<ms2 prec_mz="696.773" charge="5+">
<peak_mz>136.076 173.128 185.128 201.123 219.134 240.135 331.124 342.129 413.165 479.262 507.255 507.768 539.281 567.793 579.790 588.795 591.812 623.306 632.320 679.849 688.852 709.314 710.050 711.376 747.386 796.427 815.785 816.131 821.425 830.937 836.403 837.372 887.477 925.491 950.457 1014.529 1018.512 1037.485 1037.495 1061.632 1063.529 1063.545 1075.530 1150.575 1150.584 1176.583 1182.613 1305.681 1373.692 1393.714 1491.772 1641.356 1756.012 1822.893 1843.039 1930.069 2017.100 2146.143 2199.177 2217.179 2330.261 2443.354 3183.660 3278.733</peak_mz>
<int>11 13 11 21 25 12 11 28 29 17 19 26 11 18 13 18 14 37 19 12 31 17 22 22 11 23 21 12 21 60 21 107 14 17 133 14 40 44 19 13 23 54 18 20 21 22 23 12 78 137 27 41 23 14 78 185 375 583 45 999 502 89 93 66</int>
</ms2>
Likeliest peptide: LSPPPSQSDQLLAESSSARPQLELHLRPQAAR, high
PTMs: none; Theoretical neutral mass: 3478.8281 Da; Matched intensity: 67%; Backbone bonds with an ion: 10 of 31; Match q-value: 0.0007; Source protein: Growth/differentiation factor 15 (GDF15, Q99988); Location: 159-190; Protein's organism: Homo sapiens; Observed mass: 3478.829 Da
Fragment annotation: 2217.18 [y20], 2146.14 [y19], 2330.26 [y21], 2017.10 [y18], 1930.07 [y17], 2443.35 [y22], 1843.04 [y16], 2199.18 [y20-H2O], 1037.49 [b10], 1756.01 [y15], 201.12 [b2], 1150.58 [b11], 507.26 [int PPPSQ], 173.13 [a2], 1061.63 [y9], 185.13 [int LA], 331.12 [int QSD]

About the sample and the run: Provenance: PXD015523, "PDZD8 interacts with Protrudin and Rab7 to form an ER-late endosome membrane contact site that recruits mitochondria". Derived from Homo sapiens. Conditions of this sample: strain: HCT116; material: cells; treatment: DSP crosslinking; extract: immunoprecipitation, on-bead tryptic digest. Protease: trypsin. Acquisition instrument: Q Exactive Plus. Fragment m/z values are singly charged equivalents where a charge could be assigned, and as recorded otherwise.